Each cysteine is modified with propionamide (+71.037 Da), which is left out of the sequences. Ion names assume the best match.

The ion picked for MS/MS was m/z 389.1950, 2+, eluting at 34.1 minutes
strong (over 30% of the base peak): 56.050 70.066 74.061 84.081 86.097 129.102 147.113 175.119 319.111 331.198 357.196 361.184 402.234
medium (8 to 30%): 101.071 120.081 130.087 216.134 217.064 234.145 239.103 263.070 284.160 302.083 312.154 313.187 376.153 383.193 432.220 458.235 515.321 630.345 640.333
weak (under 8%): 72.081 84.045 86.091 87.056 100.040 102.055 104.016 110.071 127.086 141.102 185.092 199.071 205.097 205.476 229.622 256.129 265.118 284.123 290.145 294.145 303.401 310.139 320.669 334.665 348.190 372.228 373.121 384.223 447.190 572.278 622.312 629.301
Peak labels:
331.198: y3
402.234: y4
357.196: prec-64^2
86.097: imm(L/I)
129.102: y1-18
147.113: y1
70.066: imm(P)
84.081: imm(K-17)
263.070: b2
234.145: y2
130.087: y1-17
376.153: b3
515.321: y5
312.154: b3-64
383.193: b4-64
630.345: y6
216.134: y2-18
313.187: y3-18
199.071: b2-64
384.223: y4-18
256.129: APS internal
447.190: b4
Match: M[Oxidation]DLAPSK
Confidence in the match: 99%
Modified residues: oxidation on M1; Elemental formula: C32H56N8O12S; Intensity explained: 56%; Bonds covered: 6 of 6; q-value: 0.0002; Protein: Microtubule-associated protein 4 (MAP4, P27816); Organism: Homo sapiens; Measured neutral mass: 776.375 Da

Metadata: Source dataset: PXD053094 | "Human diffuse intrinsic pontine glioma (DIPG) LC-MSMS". The sample derives from Homo sapiens. Sample conditions: material: anti-Flag immunoprecipitate from whole-cell lysate; extract: Flag affinity pull-down, SDS-PAGE gel bands. Cleaved with trypsin. Fragmentation: HCD; instrument: Q Exactive HF.